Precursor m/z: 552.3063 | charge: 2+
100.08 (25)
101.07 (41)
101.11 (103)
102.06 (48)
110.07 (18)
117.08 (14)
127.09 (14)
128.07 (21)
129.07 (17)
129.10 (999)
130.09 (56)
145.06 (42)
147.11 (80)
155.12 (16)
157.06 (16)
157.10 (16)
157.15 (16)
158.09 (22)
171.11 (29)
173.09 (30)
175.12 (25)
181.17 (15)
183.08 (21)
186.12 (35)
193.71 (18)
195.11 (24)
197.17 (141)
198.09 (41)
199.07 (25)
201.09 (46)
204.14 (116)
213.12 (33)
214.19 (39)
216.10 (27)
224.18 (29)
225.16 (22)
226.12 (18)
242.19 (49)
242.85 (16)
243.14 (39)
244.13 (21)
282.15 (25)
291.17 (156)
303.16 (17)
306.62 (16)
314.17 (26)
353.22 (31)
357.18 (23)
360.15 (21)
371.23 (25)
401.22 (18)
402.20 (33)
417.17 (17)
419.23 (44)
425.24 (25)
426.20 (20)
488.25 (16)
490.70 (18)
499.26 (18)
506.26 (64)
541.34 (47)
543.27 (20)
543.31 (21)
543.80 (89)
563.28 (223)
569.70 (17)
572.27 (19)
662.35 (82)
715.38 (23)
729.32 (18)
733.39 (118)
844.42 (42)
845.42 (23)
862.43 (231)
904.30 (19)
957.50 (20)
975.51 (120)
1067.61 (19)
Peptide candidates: {"KIEAVGSQSGK": "99%"}
PTMs: none; Elemental formula: C46H82N14O17; Calculated monoisotopic mass: 1102.5982 Da; Precursor error: -0.2 ppm; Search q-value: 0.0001; Protein match: Peptidyl-prolyl cis-trans isomerase (Bm9806, A0A0K0K0J4)
Peaks accounted for: immonium Q at 101.07; a1 at 101.11; immonium E at 102.06; y1-H2O at 129.10; y1-NH3 at 130.09; internal GS at 145.06; y1 at 147.11; internal VG at 157.10; internal AV at 171.11; internal EA-CO at 173.09; internal EA-H2O at 183.08; y2-H2O at 186.12; internal SQ-H2O at 198.09; internal EA at 201.09; y2 at 204.14; a2 at 214.19; internal SQ at 216.10; b2-H2O at 224.18; b2-NH3 at 225.16; internal VGS-H2O at 226.12; b2 at 242.19; internal IE at 243.14; internal VGS at 244.13; y6²⁺ at 282.15; y3 at 291.17; internal IEA at 314.17; b3-H2O at 353.22; internal EAVG at 357.18; internal GSQS at 360.15; b3 at 371.23; y4-H2O at 401.22; y4-NH3 at 402.20; y4 at 419.23; b4-NH3 at 425.24; y5 at 506.26; b5 at 541.34; parent-H2O²⁺ at 543.31; parent-NH3²⁺ at 543.80; y6 at 563.28; y7 at 662.35; y8-H2O at 715.38; y8 at 733.39; y9-H2O at 844.42; y9 at 862.43; b10 at 957.50; y10 at 975.51

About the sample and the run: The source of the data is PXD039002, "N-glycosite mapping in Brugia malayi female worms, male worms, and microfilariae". Species sampled: Brugia malayi. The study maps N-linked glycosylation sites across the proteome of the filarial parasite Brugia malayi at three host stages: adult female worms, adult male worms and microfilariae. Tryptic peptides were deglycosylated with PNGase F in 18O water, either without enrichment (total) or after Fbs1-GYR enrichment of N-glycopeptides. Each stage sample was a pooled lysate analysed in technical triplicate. The sample: material: whole worms; time: adult male; treatment: PNGase F deglycosylation in 18O water; extract: total tryptic peptides (no enrichment). Digestion was done with trypsin. What were the spectra measured on? Q Exactive.